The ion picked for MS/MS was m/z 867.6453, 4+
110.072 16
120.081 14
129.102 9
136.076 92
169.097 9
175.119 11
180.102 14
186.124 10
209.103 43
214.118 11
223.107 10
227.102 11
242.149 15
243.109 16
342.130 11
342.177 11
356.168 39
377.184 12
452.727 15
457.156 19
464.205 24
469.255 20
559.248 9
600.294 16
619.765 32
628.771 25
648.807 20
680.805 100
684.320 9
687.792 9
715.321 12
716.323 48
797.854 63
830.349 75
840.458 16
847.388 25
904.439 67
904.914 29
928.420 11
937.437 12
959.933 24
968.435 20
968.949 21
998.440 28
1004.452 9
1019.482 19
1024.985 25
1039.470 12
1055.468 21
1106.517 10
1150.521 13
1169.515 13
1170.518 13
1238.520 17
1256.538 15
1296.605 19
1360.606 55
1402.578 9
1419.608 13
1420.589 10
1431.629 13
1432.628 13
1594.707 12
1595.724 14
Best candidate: AHFIMDDPAGNSYLQNVYAPEDDPEM(ox)KVER
Certainty: secure, 99%
Formula: C150H223N39O52S2
Calculated monoisotopic mass: 3466.5446 Da
Mass error: +2.2 ppm
Matched intensity: 85%
Measured neutral mass: 3466.552 Da
Identified fragments: 110.07 = imm H, 120.08 = imm F, 136.08 = imm Y, 169.10 = internal-PA, 175.12 = y(1), 186.12 = internal-NV-CO, 209.10 = b(2), 214.12 = internal-NV, 227.10 = internal-PE, 242.15 = internal-LQ, 243.11 = internal-QN, 342.13 = internal-PED, 342.18 = internal-QNV, 356.17 = b(3), 377.18 = internal-NVY, 452.73 = y(7) 2+, 457.16 = internal-PEDD, 464.21 = b(8) 2+, 469.26 = b(4), 559.25 = y(9)-NH3 2+, 600.29 = b(5), 619.77 = b(12)-H2O 2+, 628.77 = b(12) 2+, 648.81 = y(11)-CH4SO 2+, 680.81 = y(11) 2+, 684.32 = y(12)-CH4SO 2+, 715.32 = b(6), 716.32 = y(12) 2+, 797.85 = y(13) 2+, 830.35 = b(7), 840.46 = y(7)-CH4SO, 847.39 = y(14) 2+, 928.42 = b(17)-H2O 2+, 937.44 = b(17) 2+, 959.93 = y(16)-NH3 2+, 968.44 = y(16) 2+, 998.44 = b(9), 1019.48 = y(8), 1024.99 = y(17) 2+, 1055.47 = b(10), 1106.52 = y(18) 2+, 1169.52 = b(11), 1170.52 = b(11) 13C, 1238.52 = b(12)-H2O, 1256.54 = b(12), 1296.61 = y(11)-CH4SO, 1360.61 = y(11), 1402.58 = b(13)-NH3, 1419.61 = b(13), 1431.63 = y(12), 1432.63 = y(12) 13C, 1594.71 = y(13)

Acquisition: The sample was prepared from Homo sapiens. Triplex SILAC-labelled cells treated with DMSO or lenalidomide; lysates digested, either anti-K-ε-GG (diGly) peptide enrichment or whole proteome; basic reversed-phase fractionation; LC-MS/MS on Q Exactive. The peptides result from digestion with trypsin. The peptide ions were fragmented by HCD.